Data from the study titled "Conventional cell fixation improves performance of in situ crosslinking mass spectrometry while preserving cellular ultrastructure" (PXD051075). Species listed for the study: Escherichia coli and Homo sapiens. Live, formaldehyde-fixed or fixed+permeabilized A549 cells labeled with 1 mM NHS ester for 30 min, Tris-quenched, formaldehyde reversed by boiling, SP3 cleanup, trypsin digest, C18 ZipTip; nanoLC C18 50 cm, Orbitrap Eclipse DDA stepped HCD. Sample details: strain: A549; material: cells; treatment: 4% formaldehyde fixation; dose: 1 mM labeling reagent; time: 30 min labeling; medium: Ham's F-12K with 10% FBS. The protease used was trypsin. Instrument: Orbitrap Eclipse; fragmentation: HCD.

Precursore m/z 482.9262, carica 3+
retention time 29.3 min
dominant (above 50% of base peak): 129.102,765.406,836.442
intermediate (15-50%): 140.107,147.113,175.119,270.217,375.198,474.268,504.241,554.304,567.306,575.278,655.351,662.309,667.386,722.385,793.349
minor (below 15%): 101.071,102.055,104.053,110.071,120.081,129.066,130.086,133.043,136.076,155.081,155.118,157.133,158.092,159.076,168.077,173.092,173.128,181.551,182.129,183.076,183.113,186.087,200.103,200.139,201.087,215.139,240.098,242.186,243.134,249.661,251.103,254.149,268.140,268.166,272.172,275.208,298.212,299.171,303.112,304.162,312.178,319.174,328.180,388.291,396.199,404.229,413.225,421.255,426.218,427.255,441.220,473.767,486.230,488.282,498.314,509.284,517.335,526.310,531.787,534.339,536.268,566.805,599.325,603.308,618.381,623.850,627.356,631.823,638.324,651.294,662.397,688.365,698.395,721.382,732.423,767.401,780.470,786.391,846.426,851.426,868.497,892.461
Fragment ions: 147.11 is y1+, 275.21 is y2+, 388.29 is y3+, 517.34 is y4+, 618.38 is y5+, 732.42 is y6+, 892.46 is y7+, 575.28 is y9++, 631.82 is y10++, 298.21 is b2+, 427.26 is b3+, 129.10 is y1-H2O+, 130.09 is y1-NH3+, 157.13 is a1+, 270.22 is a2+, 101.07 is Imm-Q, 102.06 is Imm-E, 133.04 is Imm-C(cam)
ID: K[Propionyl]LEQC[Carbamidomethyl]NTELKK, 0.40